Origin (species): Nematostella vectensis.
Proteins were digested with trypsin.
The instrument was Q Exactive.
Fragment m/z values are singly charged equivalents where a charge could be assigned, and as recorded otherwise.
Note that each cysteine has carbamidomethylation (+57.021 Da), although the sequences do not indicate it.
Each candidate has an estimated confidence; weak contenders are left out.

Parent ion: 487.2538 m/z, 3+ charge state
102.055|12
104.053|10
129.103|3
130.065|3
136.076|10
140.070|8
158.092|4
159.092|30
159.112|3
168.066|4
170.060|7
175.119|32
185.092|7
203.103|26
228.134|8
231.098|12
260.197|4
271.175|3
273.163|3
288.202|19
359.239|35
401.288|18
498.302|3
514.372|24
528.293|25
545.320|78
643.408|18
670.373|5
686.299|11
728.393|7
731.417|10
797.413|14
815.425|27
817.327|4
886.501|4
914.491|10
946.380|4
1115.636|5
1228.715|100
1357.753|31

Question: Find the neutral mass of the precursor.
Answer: 1458.740 Da. Working: subtract the proton mass 1.00728 from the m/z, then multiply by 3.

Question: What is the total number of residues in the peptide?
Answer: Residue count: 12.

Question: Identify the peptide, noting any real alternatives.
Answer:
* KDPSEEMEILLR - 99%

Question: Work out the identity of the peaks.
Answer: 175.119 y1, 514.372 y4, 288.202 y2, 401.288 y3, 643.408 y5, 102.055 imm(E), 686.299 b6, 104.053 imm(M), 946.380 b8, 158.092 y1-NH3, 271.175 y2-NH3

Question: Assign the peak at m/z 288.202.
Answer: The peak at m/z 288.202 comes from y2, that is, the last 2 residues (LR), charge 1+.

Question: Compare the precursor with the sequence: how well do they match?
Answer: The theoretical m/z is 487.2536, which gives an error of +0.5 ppm.